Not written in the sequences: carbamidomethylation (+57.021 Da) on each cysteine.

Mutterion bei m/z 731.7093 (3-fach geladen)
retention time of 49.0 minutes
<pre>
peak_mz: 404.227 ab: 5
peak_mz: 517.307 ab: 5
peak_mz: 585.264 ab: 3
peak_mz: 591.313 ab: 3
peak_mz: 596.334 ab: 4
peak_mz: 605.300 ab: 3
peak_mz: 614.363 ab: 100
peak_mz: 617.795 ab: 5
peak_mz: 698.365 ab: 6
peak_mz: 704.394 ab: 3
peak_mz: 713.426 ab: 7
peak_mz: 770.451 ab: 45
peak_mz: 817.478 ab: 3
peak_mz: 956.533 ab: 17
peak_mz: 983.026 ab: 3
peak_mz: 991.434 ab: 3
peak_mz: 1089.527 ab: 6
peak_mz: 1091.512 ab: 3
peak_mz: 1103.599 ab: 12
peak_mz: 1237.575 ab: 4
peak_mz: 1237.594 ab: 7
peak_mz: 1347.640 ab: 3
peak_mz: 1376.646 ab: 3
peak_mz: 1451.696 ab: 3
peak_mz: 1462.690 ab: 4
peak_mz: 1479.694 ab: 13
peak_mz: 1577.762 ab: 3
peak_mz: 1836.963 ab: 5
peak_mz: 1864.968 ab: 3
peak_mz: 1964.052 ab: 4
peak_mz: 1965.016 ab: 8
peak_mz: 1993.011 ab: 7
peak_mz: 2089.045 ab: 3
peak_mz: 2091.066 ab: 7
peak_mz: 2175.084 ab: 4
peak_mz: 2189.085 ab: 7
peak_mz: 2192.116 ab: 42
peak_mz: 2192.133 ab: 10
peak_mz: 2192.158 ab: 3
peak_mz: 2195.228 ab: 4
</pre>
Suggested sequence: NNGAQ[+0.9840]VN[+0.9840]KYVFWGVPITQR, probability 0.50; NN[+0.9840]GAQVN[+0.9840]KYVFWGVPITQR, probability 0.25; N[+0.9840]NGAQVN[+0.9840]KYVFWGVPITQR, probability 0.05
Interpreted peaks, assuming the first: 404.227 [y3]; 517.307 [y4]; 585.264 [b6]; 614.363 [y5]; 713.426 [y6]; 770.451 [y7]; 956.533 [y8]; 983.026 [y17^2]; 991.434 [b9]; 1103.599 [y9]; 1237.594 [b11]; 1462.690 [b13-H2O]; 1836.963 [y15]; 1965.016 [y17]

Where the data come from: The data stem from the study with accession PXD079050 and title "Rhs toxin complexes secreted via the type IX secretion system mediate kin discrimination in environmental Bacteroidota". The biological source of the sample is Chryseobacterium nematophagum. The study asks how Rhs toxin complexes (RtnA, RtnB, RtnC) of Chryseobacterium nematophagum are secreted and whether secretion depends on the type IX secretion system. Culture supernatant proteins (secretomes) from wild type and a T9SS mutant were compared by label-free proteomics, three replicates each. Sample details: material: culture supernatant (secreted proteins); genotype: wild type; time: overnight culture; extract: TCA precipitation. Digestion of the proteins employed trypsin. Spectra from timsTOF HT.